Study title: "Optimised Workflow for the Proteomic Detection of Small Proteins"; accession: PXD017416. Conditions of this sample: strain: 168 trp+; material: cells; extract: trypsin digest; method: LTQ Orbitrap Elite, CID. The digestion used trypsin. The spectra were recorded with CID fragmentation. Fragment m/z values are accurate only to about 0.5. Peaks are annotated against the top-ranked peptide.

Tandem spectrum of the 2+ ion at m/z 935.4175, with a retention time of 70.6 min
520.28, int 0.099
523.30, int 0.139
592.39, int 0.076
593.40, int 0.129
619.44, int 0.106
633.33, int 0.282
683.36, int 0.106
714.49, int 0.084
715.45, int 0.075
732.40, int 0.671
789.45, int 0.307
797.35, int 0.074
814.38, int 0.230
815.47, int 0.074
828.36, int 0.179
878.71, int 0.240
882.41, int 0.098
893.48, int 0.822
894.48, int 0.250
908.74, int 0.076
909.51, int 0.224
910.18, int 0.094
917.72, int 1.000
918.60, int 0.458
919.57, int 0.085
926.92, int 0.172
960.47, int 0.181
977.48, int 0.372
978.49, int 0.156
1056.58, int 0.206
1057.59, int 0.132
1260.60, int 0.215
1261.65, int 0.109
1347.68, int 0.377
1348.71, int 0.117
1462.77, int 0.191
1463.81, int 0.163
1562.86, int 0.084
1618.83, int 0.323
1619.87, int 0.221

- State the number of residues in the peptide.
  Residues: 17.

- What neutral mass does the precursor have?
  In daltons, 1868.820, from (m/z − 1.00728) × 2.

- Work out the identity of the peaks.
  683.36,y6
893.48,y8
1056.58,y9
1260.60,y11
1347.68,y12
1462.77,y13
1618.83,y15
878.71,y16^2
523.30,b5
814.38,b8
977.48,b9
592.39,b6-H2O
797.35,b8-NH3
960.47,b9-NH3
593.40,b6-NH3 or y10-H2O^2
815.47,b8 M+1
894.48,y8 M+1
978.49,b9 M+1
1057.59,y9 M+1
1261.65,y11 M+1
1348.71,y12 M+1
1463.81,y13 M+1
1619.87,y15 M+1

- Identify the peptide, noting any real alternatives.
  NHGVDSGFYPLGSC(+57.02)TMK (99%)

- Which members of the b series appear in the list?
  b5, b8 and b9.

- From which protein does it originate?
  Probable glycine dehydrogenase (decarboxylating) subunit 2 (gcvPB, P54377), residues 67 to 83.